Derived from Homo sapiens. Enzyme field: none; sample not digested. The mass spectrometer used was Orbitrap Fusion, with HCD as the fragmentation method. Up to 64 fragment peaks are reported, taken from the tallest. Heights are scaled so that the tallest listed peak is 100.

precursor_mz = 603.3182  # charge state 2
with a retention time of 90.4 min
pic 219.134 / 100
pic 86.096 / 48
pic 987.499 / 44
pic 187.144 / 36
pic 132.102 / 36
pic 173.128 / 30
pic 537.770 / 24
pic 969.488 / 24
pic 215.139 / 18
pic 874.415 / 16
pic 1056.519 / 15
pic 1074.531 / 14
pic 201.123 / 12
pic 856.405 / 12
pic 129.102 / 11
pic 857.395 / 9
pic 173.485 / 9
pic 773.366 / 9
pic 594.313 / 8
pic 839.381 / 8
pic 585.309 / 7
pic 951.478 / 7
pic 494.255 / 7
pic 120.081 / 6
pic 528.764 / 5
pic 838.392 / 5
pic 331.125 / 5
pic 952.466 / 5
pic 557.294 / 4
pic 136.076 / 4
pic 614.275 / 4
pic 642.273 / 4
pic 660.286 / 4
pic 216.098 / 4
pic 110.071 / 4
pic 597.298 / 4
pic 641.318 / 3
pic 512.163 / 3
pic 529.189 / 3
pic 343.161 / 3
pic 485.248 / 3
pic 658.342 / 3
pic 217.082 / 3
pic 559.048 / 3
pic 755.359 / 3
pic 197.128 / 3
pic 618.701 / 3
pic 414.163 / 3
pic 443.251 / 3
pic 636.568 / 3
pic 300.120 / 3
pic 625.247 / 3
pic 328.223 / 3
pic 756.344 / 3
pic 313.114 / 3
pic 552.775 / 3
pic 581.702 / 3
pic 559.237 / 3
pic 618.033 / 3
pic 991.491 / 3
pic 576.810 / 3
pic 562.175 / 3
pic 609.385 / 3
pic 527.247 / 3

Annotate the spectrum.
* 132.102 = y1
* 219.134 = y2
* 991.491 = y9
* 215.139 = b2
* 328.223 = b3
* 443.251 = b4
* 557.294 = b5
* 658.342 = b6
* 773.366 = b7
* 874.415 = b8
* 987.499 = b9
* 1074.531 = b10
* 201.123 = y2-H2O
* 197.128 = b2-H2O
* 641.318 = b6-NH3
* 755.359 = b7-H2O
* 756.344 = b7-NH3
* 856.405 = b8-H2O
* 857.395 = b8-NH3
* 969.488 = b9-H2O
* 1056.519 = b10-H2O
* 187.144 = a2
* 594.313 = parent-H2O++
* 216.098 = NT internal
* 217.082 = TD internal
* 313.114 = DNT-H2O internal
* 331.125 = DNT internal
* 343.161 = LDN internal
* 86.096 = L/I immonium

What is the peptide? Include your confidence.
TLLDNTDTISI
Match probability: 99%

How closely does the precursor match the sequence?
A theoretical m/z of 603.3166 puts the error at +2.6 ppm.